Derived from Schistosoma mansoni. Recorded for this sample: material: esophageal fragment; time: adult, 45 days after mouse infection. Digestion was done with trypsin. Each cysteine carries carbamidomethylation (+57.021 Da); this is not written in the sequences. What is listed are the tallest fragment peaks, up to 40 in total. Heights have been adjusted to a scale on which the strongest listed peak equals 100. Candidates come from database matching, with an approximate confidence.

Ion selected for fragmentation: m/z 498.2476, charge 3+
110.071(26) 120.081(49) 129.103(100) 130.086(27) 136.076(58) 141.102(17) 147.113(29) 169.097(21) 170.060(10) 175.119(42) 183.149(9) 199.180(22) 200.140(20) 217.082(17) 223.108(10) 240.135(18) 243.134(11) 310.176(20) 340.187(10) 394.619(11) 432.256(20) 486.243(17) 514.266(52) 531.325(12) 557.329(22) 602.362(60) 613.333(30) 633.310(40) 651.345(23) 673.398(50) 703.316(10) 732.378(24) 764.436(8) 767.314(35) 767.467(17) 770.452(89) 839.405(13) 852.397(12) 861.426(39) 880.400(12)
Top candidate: M[+15.9949]YRNEGLVGFYK, probability 0.90
Error: +2.0 ppm
Share of listed intensity explained: 38%
Organism: Schistosoma mansoni
Order taken from the database: M1-G6, G9-F10
Ion assignments: 120.08 is imm(F) | 129.10 is y1-18 | 130.09 is y1-17 | 136.08 is imm(Y) | 147.11 is y1 | 310.18 is y2 | 514.27 is y4 | 613.33 is y5 | 703.32 is b6-64 | 767.31 is b6 | 880.40 is b7
Probably co-isolated: LLPAAVVASR, 2+, precursor 498.81. Ions: 175.12 is y1 | 432.26 is y4 | 531.33 is y5 | 602.36 is y6 | 673.40 is y7 | 770.45 is y8